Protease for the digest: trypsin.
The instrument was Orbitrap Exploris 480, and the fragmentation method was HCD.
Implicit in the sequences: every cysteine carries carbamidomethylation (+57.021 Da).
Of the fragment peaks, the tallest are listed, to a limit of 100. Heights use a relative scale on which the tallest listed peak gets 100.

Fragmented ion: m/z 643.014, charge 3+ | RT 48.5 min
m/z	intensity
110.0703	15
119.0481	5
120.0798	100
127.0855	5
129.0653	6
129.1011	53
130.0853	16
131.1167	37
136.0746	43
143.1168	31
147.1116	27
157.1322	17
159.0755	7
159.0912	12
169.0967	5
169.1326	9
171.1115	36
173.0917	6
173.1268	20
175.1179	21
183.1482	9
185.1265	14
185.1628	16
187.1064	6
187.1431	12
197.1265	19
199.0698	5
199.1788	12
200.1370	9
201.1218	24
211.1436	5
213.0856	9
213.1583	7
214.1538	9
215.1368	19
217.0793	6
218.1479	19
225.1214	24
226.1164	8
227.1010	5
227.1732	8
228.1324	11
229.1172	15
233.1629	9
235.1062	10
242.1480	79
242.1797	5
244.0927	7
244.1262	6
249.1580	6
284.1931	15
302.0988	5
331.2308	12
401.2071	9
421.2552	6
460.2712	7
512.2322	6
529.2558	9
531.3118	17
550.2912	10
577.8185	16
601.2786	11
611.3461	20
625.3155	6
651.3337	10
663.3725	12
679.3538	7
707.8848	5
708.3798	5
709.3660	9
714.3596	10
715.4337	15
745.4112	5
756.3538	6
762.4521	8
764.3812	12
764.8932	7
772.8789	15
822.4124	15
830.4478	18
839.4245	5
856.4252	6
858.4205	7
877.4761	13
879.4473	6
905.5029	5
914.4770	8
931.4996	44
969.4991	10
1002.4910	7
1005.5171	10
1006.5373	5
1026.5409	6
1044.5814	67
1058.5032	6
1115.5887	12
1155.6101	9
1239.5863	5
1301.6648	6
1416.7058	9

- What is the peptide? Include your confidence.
    VAIVQDADAIWREEIAK - 99%

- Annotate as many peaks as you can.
  1044.58 [y8] | 129.10 [y1-18] | 931.50 [y7] | 171.11 [b2] | 143.12 [a2] | 147.11 [y1] | 201.12 [y2-17] | 218.15 [y2] | 130.09 [y1-17] | 284.19 [b3] | 772.88 [y13^2] | 822.41 [y14^2] | 331.23 [y3] | 1115.59 [y9] | 159.09 [Imm-W] | 764.38 [y13-17^2] | 651.33 [y11^2] | 1416.71 [y12] | 200.14 [y2-18] | 914.48 [y16^2] | 460.27 [y4] | 1301.66 [y11] | 745.41 [y6]